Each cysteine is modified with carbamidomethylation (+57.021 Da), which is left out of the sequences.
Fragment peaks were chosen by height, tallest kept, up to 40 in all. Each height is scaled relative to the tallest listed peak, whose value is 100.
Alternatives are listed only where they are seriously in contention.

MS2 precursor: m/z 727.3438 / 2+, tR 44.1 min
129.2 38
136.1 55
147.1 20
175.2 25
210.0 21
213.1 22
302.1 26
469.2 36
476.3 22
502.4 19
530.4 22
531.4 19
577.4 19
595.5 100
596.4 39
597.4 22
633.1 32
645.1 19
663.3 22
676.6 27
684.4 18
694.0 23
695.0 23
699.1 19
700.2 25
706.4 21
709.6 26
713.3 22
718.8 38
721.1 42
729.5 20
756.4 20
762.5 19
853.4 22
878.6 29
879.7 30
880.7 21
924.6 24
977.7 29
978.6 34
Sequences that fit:
1) DADVESEIPPPER [very likely]
Modifications: none
Formula: C61H96N16O25
Monoisotopic mass: 1452.6733 Da
Mass error: -0.1 ppm
Protein: Nucleoporin FG repeat region protein (TGME49_313430, S8EXW7)
Position in protein: 5198-5210
Neutral mass: 1452.673 Da
Ions assigned: 175.2 -> y1; 302.1 -> b3; 502.4 -> a5; 530.4 -> b5; 595.5 -> y5; 596.4 -> y5 M+1; 718.8 -> prec-18^2+; 924.6 -> y8

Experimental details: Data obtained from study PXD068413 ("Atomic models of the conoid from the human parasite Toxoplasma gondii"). Source organism: Toxoplasma gondii. Digestion enzyme: trypsin. The experiment used Orbitrap Eclipse as its mass spectrometer. MS2 resolution: low (0.5 m/z tolerance).